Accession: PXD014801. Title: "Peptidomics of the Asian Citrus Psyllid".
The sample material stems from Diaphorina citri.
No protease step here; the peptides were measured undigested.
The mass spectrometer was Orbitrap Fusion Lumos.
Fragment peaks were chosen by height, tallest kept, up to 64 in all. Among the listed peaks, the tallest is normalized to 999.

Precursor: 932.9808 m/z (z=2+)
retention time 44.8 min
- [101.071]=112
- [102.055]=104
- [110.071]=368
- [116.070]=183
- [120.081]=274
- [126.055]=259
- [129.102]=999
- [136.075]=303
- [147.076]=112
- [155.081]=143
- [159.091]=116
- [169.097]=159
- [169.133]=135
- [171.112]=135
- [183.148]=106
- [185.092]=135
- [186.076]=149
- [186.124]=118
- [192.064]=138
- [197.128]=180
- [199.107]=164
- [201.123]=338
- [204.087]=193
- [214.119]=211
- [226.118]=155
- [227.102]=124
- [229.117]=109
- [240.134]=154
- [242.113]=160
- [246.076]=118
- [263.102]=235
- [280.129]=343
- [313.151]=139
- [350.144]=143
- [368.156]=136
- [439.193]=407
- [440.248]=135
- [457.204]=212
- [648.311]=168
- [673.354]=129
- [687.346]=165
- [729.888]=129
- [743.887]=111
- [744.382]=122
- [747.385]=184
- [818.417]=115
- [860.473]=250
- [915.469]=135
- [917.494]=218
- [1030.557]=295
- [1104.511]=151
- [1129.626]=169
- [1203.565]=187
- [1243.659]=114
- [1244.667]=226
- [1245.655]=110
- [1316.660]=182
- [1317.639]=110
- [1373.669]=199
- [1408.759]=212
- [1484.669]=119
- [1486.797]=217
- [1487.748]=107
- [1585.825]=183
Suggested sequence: SGPSGAPVGEHQVLGLVNF
ID confidence: probable
Mods: none | Calculated monoisotopic mass: 1863.9479 Da | Precursor error: -0.5 ppm | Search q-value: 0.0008 | Protein's organism: Diaphorina citri | Measured neutral mass: 1863.947 Da
Peaks accounted for: 101.07 Imm-Q, 102.06 Imm-E, 110.07 Imm-H, 120.08 Imm-F, 214.12 a3, 226.12 GAP internal, 242.11 b3, 263.10 y2-NH3, 280.13 y2, 313.15 PSGA internal, 368.16 b5-H2O, 439.19 b6-H2O, 457.20 b6, 648.31 PVGEHQ internal, 687.35 b15^2+, 743.89 b16^2+, 744.38 b16^2+ isotope, 1104.51 b12, 1203.57 b13, 1316.66 b14, 1373.67 b15, 1408.76 y13, 1585.83 b17